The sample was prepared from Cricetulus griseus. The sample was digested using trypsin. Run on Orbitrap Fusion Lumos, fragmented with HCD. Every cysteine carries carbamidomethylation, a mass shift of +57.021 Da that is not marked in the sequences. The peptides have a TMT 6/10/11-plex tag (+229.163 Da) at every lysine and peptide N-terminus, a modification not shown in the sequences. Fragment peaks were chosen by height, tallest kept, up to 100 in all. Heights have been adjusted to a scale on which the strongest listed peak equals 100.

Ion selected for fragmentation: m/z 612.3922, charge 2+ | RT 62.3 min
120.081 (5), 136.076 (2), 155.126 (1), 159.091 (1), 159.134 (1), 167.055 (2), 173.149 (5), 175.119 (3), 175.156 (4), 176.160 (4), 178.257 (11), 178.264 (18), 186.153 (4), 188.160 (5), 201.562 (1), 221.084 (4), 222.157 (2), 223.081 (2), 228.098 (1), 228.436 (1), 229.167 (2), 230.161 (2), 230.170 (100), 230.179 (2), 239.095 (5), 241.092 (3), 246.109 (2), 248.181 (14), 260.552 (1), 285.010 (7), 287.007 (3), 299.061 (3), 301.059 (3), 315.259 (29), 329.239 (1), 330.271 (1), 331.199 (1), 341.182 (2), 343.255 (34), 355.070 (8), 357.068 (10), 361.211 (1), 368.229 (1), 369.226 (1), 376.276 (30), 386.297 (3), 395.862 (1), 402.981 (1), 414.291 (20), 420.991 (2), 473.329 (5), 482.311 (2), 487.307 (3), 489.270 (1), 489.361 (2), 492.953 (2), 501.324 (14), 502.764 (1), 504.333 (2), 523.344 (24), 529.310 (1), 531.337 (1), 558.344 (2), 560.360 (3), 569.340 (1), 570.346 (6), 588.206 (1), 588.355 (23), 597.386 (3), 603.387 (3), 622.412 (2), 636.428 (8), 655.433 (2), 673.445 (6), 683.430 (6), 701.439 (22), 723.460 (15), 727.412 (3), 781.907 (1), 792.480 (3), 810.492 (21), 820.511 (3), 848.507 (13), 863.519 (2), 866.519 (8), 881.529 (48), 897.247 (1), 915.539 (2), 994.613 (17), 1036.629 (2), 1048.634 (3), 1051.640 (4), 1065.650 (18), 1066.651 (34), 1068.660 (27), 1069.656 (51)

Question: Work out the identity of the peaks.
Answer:
| m/z | ion |
|---|---|
| 376.276 | y1 |
| 523.344 | y2 |
| 636.428 | y3 |
| 723.460 | y4 |
| 810.492 | y5 |
| 881.529 | y6 |
| 343.255 | b1 |
| 414.291 | b2 |
| 501.324 | b3 |
| 588.355 | b4 |
| 701.439 | b5 |
| 848.507 | b6 |
| 792.480 | y5-18 |
| 863.519 | y6-18 |
| 570.346 | b4-18 |
| 683.430 | b5-18 |
| 315.259 | a1 |
| 386.297 | a2 |
| 473.329 | a3 |
| 560.360 | a4 |
| 673.445 | a5 |
| 820.511 | a6 |
| 603.387 | p-18^2+ |
| 228.098 | int(ASS-18) |
| 246.109 | int(ASS) |
| 120.081 | Imm-F |
| 230.170 | intact tag |

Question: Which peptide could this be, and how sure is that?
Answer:
#1 IASSLFK 99%

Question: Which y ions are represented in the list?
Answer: y1, y2, y3, y4, y5 and y6.

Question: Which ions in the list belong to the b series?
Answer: b1, b2, b3, b4, b5 and b6.

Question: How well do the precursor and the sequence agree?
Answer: Computed m/z 612.3918, giving +0.6 ppm error.

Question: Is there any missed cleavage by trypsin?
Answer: None present.